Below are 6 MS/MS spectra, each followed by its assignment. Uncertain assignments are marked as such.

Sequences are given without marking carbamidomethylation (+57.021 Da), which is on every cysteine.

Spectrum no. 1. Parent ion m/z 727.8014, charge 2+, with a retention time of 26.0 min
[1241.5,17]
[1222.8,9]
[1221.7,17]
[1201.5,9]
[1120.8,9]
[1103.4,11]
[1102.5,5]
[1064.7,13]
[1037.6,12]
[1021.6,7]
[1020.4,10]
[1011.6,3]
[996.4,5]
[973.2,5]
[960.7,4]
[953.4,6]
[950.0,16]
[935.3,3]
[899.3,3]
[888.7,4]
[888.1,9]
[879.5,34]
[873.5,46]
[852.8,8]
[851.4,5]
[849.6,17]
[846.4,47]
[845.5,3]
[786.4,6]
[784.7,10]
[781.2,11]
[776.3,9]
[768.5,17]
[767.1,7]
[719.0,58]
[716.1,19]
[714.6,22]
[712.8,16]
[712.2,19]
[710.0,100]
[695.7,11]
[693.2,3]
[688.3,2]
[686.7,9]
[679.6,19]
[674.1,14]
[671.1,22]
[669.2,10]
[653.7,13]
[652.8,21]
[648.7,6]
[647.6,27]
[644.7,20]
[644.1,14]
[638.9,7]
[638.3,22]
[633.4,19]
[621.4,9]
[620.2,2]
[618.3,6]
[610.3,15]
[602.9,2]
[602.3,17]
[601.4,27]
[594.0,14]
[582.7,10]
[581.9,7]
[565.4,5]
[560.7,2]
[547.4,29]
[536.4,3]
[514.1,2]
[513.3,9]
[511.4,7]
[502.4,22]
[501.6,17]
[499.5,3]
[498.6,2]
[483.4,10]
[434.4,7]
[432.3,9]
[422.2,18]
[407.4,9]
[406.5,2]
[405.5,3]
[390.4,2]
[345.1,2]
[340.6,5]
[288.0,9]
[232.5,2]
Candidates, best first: none found

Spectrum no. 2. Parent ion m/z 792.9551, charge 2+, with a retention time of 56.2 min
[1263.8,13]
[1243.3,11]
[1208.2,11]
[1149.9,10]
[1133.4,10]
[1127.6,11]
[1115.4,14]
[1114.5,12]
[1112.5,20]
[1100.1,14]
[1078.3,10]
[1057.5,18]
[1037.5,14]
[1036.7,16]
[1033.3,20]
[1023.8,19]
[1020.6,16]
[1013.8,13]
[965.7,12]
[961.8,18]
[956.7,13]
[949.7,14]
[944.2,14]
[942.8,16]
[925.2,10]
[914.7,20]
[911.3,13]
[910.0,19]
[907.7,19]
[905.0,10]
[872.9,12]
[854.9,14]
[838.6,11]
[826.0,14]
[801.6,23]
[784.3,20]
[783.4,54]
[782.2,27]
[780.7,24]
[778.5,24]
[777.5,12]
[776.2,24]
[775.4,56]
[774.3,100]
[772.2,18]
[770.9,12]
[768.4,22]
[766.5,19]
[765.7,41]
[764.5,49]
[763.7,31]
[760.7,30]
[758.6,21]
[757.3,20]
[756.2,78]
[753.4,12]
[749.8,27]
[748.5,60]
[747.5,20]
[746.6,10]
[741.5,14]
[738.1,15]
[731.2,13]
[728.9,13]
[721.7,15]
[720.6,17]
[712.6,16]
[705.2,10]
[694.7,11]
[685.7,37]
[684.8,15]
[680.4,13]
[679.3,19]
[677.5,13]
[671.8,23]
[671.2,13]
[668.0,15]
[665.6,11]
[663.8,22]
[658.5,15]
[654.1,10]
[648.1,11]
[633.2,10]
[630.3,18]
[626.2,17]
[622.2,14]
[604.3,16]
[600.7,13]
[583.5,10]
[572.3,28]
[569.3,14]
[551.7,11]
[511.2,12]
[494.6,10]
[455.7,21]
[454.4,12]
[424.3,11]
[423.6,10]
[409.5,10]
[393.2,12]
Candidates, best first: unassigned

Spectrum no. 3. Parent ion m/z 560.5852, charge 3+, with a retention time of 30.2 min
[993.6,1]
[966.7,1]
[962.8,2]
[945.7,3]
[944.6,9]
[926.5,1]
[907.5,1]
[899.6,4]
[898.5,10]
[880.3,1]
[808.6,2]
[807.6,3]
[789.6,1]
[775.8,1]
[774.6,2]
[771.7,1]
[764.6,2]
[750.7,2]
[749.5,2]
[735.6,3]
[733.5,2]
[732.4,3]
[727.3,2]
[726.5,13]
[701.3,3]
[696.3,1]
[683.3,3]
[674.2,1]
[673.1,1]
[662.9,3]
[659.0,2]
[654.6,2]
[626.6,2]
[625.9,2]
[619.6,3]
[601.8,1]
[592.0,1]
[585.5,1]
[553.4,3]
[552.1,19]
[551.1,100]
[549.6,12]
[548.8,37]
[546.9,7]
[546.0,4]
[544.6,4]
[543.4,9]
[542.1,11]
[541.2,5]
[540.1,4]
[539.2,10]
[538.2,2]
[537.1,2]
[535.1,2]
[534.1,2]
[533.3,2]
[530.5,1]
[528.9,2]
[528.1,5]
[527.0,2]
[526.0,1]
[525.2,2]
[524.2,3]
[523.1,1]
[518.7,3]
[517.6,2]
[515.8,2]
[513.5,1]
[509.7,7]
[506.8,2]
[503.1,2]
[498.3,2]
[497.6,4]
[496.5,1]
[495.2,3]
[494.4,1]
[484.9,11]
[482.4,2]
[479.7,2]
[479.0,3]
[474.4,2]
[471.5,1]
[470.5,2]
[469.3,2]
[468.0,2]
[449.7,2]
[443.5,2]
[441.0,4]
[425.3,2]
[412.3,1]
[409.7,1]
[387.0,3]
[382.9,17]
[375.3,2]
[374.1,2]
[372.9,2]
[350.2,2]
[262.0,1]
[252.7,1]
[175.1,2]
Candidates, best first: {"EVSGGFHSDPQNSYR": 0.99}
Precursor error: +0.1 ppm | Bond coverage: 5 of 14 | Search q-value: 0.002 | Protein's organism: Trypanosoma brucei | Order taken from the database: E1-V2, S3-G5, F6-D9, P10-Q11, N12-Y14
Fragment assignments: 175.1 = y1 | 382.9 = y6++ | 484.9 = y13+++ | 539.2 = y4 | 540.1 = y4 M+1 | 543.4 = y9-H2O++ | 625.9 = y10++ | 726.5 = y13++ | 898.5 = b9-H2O | 899.6 = b9-H2O M+1

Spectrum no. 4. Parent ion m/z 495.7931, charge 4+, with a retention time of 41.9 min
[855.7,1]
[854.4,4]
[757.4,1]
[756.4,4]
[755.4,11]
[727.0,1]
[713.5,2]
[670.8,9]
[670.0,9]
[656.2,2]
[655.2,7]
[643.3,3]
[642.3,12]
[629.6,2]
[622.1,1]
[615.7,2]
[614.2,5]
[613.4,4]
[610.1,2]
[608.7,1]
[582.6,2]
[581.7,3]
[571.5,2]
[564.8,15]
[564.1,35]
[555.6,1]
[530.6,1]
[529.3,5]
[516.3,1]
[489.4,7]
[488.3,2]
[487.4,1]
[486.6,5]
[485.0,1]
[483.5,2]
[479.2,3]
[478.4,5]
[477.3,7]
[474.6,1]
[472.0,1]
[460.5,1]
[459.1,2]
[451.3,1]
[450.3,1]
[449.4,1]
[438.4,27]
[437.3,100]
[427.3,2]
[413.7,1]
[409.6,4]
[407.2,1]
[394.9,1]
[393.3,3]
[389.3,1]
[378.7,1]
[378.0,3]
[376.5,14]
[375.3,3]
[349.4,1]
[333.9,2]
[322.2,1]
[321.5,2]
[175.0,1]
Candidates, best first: {"HNNYILVPIKVATSVRR": 0.95}
Precursor error: +0.2 ppm | Bond coverage: 4 of 16 | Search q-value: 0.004 | Protein's organism: Trypanosoma brucei | Order taken from the database: H1-Y4, P8-R17
Fragment assignments: 376.5 = y10+++ | 529.3 = b4 | 564.1 = y10++ | 613.4 = y11++ | 642.3 = b5 | 643.3 = b5 M+1 | 670.0 = y12++ | 755.4 = b6 | 756.4 = b6 M+1 | 854.4 = b7

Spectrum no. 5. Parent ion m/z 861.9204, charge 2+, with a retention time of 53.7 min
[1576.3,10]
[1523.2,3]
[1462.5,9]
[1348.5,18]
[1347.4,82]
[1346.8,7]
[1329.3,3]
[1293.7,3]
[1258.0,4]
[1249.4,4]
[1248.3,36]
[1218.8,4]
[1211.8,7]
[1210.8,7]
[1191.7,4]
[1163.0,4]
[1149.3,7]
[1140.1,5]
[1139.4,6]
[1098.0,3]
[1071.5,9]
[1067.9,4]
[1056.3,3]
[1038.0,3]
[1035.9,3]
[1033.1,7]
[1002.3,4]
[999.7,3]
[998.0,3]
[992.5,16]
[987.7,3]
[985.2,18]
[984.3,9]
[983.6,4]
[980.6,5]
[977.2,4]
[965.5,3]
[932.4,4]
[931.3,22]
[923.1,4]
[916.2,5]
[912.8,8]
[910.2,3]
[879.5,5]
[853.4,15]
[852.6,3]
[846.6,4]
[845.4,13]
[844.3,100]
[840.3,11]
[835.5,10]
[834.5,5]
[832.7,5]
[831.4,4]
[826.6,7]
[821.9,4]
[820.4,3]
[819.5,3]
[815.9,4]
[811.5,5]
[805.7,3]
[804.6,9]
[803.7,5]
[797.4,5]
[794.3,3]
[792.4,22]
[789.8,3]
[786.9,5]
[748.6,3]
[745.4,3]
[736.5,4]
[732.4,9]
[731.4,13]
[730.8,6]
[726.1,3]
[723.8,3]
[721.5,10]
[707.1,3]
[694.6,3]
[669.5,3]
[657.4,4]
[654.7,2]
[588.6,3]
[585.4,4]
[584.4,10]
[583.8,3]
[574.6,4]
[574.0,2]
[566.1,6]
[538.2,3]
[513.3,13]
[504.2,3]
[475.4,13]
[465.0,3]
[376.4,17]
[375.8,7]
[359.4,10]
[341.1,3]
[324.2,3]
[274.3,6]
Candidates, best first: unassigned

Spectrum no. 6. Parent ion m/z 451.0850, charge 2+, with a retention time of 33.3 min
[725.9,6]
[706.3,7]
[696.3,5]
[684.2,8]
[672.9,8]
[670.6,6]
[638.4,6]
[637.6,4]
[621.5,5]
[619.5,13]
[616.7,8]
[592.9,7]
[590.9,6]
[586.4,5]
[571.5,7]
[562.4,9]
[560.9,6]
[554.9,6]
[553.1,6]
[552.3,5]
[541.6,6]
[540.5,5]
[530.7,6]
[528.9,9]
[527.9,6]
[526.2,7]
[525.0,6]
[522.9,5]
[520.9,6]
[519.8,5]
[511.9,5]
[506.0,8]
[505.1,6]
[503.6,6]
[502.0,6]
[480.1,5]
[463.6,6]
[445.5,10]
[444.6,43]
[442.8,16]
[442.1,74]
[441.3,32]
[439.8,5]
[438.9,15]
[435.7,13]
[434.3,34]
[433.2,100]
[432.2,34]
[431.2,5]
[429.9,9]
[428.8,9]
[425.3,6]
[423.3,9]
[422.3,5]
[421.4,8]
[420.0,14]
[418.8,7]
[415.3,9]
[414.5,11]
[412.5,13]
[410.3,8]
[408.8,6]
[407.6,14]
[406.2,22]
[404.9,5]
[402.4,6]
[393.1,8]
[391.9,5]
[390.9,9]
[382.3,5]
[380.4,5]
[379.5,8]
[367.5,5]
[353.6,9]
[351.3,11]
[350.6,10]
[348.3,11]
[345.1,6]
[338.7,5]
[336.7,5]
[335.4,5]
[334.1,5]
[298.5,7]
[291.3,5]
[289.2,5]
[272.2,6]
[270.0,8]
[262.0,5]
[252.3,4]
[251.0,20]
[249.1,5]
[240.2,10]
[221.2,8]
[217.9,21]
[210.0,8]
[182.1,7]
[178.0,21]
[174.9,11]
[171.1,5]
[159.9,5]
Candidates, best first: unassigned

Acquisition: The material is from Trypanosoma brucei. Conditions of this sample: material: bloodstream-form cells, affinity-purified protein complexes; extract: tandem affinity purification eluate. The digest was prepared with trypsin. Fragmentation by CID; spectra measured on LTQ Orbitrap. Fragment tolerance: 0.5 m/z.